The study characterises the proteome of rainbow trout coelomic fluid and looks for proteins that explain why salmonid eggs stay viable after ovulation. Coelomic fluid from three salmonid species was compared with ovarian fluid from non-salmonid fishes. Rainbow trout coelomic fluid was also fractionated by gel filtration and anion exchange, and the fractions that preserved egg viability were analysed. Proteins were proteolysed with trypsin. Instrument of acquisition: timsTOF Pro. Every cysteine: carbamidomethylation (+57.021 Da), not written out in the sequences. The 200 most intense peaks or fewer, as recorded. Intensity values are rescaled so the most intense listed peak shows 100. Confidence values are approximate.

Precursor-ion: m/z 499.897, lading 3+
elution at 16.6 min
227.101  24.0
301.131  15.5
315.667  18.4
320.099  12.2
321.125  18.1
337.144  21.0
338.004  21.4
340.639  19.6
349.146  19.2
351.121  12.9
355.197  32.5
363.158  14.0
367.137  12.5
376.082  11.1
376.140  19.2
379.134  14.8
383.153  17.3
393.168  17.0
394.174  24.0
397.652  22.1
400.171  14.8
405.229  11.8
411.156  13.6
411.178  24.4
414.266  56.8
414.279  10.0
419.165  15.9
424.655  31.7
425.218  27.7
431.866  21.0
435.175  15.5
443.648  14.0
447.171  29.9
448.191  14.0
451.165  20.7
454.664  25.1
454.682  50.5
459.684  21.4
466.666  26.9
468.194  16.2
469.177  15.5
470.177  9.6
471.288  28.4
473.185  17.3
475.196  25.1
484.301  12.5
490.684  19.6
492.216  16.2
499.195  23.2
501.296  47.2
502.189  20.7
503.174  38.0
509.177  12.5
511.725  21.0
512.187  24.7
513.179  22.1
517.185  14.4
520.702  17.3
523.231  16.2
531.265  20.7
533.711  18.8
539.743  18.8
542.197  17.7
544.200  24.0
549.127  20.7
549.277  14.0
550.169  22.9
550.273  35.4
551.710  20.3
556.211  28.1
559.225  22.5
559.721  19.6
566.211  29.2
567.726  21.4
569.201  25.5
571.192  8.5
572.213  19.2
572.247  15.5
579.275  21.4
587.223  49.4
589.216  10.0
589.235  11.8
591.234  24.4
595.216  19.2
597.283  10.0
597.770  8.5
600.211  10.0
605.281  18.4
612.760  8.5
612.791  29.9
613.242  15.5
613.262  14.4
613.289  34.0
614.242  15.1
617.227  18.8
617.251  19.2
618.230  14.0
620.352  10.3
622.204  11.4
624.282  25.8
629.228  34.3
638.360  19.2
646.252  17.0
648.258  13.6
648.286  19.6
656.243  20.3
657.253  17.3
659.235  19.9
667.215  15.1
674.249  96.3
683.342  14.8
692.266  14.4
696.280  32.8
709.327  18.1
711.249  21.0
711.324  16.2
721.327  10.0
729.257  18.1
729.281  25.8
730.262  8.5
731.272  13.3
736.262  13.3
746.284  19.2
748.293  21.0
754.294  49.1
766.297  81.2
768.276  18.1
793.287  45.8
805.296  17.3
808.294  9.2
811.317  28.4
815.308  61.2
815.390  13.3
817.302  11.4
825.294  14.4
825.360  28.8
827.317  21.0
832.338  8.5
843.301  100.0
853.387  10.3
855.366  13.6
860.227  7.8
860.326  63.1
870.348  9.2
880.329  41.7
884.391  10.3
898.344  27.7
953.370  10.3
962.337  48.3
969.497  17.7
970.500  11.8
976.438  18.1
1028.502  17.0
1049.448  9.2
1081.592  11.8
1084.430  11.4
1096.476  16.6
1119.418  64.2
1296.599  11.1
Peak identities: y(4) (414.27) | y(6) (638.36) | y(11)^2+ (612.79) | b(3) (411.18) | b(4) (468.19) | b(6) (746.28) | b(7) (860.33) | b(9) (1084.43) | b(10)^2+ (591.23) | y(6)-H2O (620.35) | y(8)-H2O^2+ (425.22) | b(3)-H2O (393.17) | b(5)-H2O (613.24) | b(7)-NH3 (843.30) | b(8)-NH3^2+ (490.68) | b(9)-H2O^2+ (533.71) | y(11)^2+ isotope (613.29)
Putative peptide: WSHGYDNHSPIGK
Probability correct: 98%
Chemical formula: C67H92N20O20; Matched intensity: 15%; Measured neutral mass: 1496.669 Da